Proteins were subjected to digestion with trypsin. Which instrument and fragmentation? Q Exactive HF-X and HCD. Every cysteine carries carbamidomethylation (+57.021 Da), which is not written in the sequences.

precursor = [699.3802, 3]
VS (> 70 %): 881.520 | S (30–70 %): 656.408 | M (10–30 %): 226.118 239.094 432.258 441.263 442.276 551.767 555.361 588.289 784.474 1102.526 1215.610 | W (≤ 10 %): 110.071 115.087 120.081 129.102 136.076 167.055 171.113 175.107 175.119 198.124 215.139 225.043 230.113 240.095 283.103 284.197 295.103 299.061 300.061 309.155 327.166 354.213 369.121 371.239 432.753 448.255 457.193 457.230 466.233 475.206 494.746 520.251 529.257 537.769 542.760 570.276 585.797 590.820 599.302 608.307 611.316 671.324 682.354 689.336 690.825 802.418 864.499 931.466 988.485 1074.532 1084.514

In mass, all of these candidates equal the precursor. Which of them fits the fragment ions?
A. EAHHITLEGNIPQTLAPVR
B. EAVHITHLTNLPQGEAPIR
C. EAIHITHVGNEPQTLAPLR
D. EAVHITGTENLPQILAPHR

Which one? A, EAHHITLEGNIPQTLAPVR.

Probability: 0.99
Assignments: 175.119 y1 | 371.239 y3 | 442.276 y4 | 555.361 y5 | 656.408 y6 | 784.474 y7 | 881.520 y8 | 441.263 y8^2 | 475.206 b4 | 588.289 b5 | 689.336 b6 | 802.418 b7 | 931.466 b8 | 466.233 b8^2 | 988.485 b9 | 494.746 b9^2 | 1102.526 b10 | 551.767 b10^2 | 1215.610 b11 | 608.307 b11^2 | 354.213 y3-NH3 | 864.499 y8-NH3 | 432.258 y8-H2O^2 | 432.753 y8-NH3^2 | 457.193 b4-H2O | 570.276 b5-H2O | 671.324 b6-H2O | 457.230 b8-H2O^2 | 1084.514 b10-H2O | 542.760 b10-H2O^2 | 599.302 b11-H2O^2 | 1074.532 a10 | 198.124 internal-PQ-CO | 215.139 internal-IT | 226.118 internal-PQ | 230.113 internal-QT | 309.155 internal-PQT-H2O | 327.166 internal-PQT | 110.071 imm. H